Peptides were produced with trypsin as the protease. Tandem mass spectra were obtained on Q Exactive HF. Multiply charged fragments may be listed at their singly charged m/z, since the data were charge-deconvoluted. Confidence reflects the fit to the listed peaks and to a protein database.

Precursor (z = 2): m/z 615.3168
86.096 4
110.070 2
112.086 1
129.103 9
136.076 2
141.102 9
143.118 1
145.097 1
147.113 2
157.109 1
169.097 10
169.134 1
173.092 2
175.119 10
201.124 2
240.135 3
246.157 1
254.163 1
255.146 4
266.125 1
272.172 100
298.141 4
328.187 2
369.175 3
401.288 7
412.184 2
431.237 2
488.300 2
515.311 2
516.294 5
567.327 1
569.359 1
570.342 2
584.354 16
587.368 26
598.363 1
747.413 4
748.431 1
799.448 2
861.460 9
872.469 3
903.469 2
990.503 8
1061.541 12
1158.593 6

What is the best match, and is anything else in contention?
APAENYPQLAR
Confidence: 0.99
Close rivals: none in contention

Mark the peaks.
584.354 y5, 1061.541 y9, 175.119 y1, 169.097 b2, 861.460 y7, 141.102 a2, 990.503 y8, 1158.593 y10, 747.413 y6, 298.141 int(PAE), 86.096 Imm-L/I, 240.135 b3, 369.175 b4, 431.237 y7(2+), 412.184 int(PAEN), 136.076 Imm-Y, 112.086 Imm-R-NH3, 157.109 y1-H2O, 567.327 y5-NH3, 246.157 y2

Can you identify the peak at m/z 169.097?
m/z 169.097 corresponds to b2, i.e. the first 2 residues (AP), charge 1+.

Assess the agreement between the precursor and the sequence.
m/z (calc) = 615.3173; error = -0.8 ppm.